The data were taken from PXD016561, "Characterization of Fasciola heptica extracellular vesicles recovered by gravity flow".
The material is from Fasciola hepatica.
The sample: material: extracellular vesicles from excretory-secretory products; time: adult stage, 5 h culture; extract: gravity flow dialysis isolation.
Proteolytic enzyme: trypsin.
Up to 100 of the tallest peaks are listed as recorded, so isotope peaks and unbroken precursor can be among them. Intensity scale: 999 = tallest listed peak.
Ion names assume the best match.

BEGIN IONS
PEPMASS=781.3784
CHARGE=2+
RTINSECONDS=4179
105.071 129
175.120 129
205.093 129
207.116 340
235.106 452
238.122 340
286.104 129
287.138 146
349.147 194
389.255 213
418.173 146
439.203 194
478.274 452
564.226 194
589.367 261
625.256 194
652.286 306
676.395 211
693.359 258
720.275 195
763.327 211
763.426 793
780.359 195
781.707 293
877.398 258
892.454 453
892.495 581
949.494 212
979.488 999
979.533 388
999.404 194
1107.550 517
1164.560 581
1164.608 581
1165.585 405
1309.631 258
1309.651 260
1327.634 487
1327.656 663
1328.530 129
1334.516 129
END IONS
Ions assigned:
175.120 → y1 +R
389.255 → y3 +TL
589.367 → y5 +SL
676.395 → y6 +S
763.426 → y7 +S
892.454 → y8 +E
979.488 → y9 +S
1107.550 → y10 +Q
1164.608 → y11 +G
1327.656 → y12 +Y
235.106 → b2 +SF
1309.631 → y12-H2O
207.116 → a2
349.147 → internal YGQ
Sequence: SFYGQSESSSLTLR
ID confidence: high, 99%
Modifications: none
Precursor mass error: +0.2 ppm
Matched intensity: 46%
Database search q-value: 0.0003
Species: Fasciola hepatica
Stretches of unproven order: S1-F2, S10-L11, T12-L13